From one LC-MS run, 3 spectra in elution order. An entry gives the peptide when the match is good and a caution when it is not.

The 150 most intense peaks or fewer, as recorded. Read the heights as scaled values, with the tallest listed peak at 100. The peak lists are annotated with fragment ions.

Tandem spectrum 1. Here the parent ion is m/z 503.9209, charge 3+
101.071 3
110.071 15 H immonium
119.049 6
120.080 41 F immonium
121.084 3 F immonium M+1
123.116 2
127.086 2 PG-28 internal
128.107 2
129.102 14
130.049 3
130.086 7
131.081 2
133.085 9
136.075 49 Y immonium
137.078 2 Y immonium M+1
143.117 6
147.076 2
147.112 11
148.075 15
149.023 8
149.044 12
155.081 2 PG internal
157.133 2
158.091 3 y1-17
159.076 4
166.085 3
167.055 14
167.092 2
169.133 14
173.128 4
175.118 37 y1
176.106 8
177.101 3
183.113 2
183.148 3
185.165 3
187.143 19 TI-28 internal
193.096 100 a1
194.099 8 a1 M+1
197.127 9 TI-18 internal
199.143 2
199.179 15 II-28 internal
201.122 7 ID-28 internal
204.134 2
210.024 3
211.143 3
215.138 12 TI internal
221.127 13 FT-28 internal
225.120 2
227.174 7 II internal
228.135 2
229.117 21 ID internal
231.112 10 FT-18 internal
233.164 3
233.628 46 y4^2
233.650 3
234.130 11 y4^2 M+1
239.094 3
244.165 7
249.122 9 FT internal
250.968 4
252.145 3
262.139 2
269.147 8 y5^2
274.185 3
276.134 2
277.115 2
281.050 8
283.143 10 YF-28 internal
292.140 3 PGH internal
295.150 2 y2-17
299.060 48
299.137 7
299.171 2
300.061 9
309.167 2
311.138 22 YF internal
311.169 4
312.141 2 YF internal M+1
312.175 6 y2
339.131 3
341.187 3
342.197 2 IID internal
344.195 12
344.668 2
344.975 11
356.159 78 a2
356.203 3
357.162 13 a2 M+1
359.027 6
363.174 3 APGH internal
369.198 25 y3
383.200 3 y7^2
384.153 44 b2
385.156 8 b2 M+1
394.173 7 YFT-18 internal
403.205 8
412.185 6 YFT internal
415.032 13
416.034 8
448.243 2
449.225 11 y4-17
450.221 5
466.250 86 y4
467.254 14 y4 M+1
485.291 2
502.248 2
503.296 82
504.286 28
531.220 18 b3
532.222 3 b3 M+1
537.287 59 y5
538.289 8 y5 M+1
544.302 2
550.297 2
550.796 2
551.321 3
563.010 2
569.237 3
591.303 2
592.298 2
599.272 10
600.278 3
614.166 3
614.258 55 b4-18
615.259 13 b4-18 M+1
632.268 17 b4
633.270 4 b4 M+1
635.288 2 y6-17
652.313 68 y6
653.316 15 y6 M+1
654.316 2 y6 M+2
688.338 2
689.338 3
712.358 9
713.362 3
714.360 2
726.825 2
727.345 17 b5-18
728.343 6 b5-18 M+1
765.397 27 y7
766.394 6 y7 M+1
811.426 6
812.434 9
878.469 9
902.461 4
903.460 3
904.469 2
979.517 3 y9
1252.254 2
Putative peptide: (cam)-YYFTIIDAPGHR
Match confidence: 0.75
Alternative assignments: something else, 0.25
Precursor neutral mass: 1508.741 Da

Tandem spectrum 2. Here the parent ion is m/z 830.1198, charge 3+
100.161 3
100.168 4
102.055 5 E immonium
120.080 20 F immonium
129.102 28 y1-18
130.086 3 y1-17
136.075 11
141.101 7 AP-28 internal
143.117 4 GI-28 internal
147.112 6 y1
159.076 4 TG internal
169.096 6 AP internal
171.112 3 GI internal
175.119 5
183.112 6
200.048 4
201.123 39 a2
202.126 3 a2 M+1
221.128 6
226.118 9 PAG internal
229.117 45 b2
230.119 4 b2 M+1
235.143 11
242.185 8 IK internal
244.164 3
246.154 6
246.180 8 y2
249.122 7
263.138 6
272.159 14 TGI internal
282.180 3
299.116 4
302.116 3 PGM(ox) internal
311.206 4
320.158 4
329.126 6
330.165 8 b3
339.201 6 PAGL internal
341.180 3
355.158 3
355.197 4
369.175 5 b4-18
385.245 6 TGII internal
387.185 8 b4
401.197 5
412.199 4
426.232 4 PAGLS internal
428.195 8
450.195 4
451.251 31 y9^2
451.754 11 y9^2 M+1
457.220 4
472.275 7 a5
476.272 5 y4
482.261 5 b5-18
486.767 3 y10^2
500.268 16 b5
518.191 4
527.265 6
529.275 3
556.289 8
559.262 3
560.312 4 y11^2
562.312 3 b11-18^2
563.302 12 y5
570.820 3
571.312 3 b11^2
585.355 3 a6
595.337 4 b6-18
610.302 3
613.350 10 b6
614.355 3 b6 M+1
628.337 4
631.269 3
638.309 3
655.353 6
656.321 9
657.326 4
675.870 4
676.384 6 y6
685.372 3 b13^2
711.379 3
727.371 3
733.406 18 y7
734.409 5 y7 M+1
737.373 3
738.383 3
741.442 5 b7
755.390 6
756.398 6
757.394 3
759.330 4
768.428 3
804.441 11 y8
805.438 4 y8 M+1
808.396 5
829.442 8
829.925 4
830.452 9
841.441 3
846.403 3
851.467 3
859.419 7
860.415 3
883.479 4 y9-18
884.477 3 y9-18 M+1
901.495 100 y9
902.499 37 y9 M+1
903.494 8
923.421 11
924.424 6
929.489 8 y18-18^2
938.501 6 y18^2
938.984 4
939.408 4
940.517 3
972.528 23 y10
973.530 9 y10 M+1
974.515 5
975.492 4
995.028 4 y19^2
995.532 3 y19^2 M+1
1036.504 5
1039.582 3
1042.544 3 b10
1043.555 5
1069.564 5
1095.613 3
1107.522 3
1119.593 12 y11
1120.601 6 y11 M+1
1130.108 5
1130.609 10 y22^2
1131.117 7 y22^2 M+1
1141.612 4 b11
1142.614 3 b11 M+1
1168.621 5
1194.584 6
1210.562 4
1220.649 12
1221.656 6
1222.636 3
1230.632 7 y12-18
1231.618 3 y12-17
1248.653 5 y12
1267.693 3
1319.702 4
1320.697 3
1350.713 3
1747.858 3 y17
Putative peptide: VETGIIKPGM(ox)VVT(fo)FAPAGLSTEVK
Match confidence: 0.85
Alternative assignments: something else, 0.15
Backbone bonds with an ion: 19 of 23; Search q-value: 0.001; Precursor neutral mass: 2487.338 Da

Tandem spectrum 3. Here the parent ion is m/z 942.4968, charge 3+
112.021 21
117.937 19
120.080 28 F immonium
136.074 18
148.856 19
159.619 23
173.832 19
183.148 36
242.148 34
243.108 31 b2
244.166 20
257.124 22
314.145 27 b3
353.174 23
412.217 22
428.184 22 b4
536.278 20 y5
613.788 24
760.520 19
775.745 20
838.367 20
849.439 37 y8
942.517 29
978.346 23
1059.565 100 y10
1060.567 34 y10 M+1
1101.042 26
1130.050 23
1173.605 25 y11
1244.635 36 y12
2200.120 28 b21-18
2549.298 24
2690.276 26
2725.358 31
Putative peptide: NQANGSGVLEQQILQANPILEAFGNAK as its M+1 isotope
Match confidence: 0.90
Alternative assignments: none in contention
Backbone bonds with an ion: 8 of 26; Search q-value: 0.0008; Protein: Myosin-2 heavy chain (mhcA, P08799); Precursor neutral mass: 2824.469 Da (M+1 peak)

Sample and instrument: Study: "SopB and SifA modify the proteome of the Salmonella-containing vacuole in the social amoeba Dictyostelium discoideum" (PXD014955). Species in the dataset: Dictyostelium discoideum and Salmonella enterica subsp. enterica serovar Typhimurium str. 14028S. Experimental condition: fraction: gel slice 5. Proteins were cut into peptides with trypsin. MS/MS on Q Exactive, fragmentation by HCD.